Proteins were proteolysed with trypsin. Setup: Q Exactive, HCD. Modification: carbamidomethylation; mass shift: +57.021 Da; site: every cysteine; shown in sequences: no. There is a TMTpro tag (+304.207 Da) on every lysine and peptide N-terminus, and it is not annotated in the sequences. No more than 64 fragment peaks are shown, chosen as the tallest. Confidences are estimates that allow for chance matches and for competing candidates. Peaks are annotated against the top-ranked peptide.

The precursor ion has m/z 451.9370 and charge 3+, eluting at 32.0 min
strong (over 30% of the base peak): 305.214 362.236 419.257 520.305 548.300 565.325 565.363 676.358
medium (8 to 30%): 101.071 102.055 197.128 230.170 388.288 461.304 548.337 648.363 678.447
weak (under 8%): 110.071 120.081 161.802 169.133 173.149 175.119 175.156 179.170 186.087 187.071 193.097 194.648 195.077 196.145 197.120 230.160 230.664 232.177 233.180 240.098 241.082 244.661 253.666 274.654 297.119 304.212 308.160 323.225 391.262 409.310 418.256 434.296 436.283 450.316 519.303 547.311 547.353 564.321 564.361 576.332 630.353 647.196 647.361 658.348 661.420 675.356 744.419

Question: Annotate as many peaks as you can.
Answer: 565.363 y2 +NK, 678.447 y3 +I, 362.236 b1 +G, 419.257 b2 +G, 548.300 b3 +E, 676.358 b4 +Q, 434.296 y1-NH3, 547.353 y2-H2O, 548.337 y2-NH3, 661.420 y3-NH3, 658.348 b4-H2O, 391.262 a2, 520.305 a3, 648.363 a4, 187.071 int(GE), 101.071 imm. Q, 102.055 imm. E, 305.214 whole tag

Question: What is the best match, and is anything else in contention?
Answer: {"GGEQINK": "strong"}

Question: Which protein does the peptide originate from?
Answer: Far upstream element-binding protein 2 (KHSRP, Q92945), residues 163 to 169.

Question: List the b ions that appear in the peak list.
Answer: b1, b2, b3 and b4.

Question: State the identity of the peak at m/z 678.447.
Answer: The peak at m/z 678.447 belongs to y3, i.e. the last 3 residues (INK), charge 1+.